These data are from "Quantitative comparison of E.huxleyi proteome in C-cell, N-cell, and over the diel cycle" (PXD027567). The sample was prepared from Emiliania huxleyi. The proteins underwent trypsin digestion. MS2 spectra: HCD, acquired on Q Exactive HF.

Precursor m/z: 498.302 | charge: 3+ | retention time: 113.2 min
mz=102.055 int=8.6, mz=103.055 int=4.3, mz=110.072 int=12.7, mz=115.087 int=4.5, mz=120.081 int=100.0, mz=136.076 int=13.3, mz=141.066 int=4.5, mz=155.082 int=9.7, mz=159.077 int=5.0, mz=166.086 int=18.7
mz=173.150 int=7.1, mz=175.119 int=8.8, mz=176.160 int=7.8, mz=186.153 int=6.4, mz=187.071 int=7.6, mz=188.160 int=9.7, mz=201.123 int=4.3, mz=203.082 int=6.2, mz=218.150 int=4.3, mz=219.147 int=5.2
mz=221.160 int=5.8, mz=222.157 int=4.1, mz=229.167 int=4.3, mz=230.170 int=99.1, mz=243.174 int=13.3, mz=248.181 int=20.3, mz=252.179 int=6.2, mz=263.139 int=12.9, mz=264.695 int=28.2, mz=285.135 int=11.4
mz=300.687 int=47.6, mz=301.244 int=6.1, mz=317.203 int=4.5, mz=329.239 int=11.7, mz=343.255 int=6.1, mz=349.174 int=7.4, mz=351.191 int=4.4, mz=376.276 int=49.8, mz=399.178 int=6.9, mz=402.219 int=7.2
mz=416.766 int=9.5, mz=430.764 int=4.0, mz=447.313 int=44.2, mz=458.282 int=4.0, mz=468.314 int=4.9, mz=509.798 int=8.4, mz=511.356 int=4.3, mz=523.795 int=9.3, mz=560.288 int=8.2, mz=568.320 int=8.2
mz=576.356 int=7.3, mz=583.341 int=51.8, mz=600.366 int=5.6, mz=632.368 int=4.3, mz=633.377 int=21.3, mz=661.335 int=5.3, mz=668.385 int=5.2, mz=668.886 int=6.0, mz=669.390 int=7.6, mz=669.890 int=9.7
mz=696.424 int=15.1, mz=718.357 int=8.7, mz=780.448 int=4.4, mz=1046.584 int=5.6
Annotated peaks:
376.276 → y1 +K[TMT6plex]
447.313 → y2 +A
576.356 → y3 +E
633.377 → y4 +G
780.448 → y5 +F
329.239 → b1 +[TMT6plex]-V
243.174 → b2++ +R
600.366 → b3 +D
300.687 → b3++
430.764 → b5++ +LF
1046.584 → b7 +GE
523.795 → b7++
468.314 → b2-NH3
583.341 → b3-NH3
696.424 → b4-NH3
301.244 → a1
159.077 → int(GE-CO)
187.071 → int(GE)
102.055 → Imm-E
120.081 → Imm-F
230.170 → cleaved tag
Candidate: [TMT6plex]-VRDLFGEAK[TMT6plex] (prob. 99%)
PTMs: a TMT 6/10/11-plex tag on the N-terminus and a TMT 6/10/11-plex tag on K9; Molecular formula: C62[13C]8H115N15[15N]2O18; Calculated mass: 1491.8815 Da; Explained intensity: 60%; Cleavages seen: 8 of 8; Source protein: ATP-dependent metalloprotease FtsH (EMIHUDRAFT_416950, R1BCR3); Residues: 284-292; Protein's organism: Emiliania huxleyi